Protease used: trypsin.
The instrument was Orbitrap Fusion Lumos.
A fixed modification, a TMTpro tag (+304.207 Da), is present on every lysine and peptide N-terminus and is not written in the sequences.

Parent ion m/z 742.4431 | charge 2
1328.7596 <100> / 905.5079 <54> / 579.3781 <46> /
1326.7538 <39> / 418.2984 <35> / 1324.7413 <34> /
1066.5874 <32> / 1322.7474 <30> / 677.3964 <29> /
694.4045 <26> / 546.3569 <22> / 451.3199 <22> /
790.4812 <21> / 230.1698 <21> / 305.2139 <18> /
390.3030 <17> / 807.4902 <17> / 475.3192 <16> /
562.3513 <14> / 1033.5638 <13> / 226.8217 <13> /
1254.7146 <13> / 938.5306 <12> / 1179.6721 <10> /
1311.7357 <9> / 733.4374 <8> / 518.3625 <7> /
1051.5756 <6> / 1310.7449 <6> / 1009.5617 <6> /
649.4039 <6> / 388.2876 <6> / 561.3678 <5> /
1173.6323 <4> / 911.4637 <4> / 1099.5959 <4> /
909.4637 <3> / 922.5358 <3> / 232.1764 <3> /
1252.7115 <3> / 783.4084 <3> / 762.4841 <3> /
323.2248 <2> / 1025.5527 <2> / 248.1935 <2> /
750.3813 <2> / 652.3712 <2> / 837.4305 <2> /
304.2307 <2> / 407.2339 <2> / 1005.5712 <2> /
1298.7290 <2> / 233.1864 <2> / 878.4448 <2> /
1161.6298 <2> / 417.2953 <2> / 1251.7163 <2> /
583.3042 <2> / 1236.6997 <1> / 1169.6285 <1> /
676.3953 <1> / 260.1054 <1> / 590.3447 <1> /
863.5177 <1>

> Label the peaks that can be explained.
451.3199 is y1, 579.3781 is y2, 694.4045 is y3, 807.4902 is y4, 938.5306 is y5, 1009.5617 is y6, 1066.5874 is y7, 418.2984 is b1, 475.3192 is b2, 546.3569 is b3, 677.3964 is b4, 790.4812 is b5, 905.5079 is b6, 1033.5638 is b7, 561.3678 is y2-H2O, 562.3513 is y2-NH3, 676.3953 is y3-H2O, 390.3030 is a1, 518.3625 is a3, 649.4039 is a4, 762.4841 is a5, 1005.5712 is a7, 733.4374 is p-H2O++, 260.1054 is internal GAM, 305.2139 is whole tag

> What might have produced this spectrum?
LGAMLDQK (prob. 99%)

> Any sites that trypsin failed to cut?
The peptide contains none.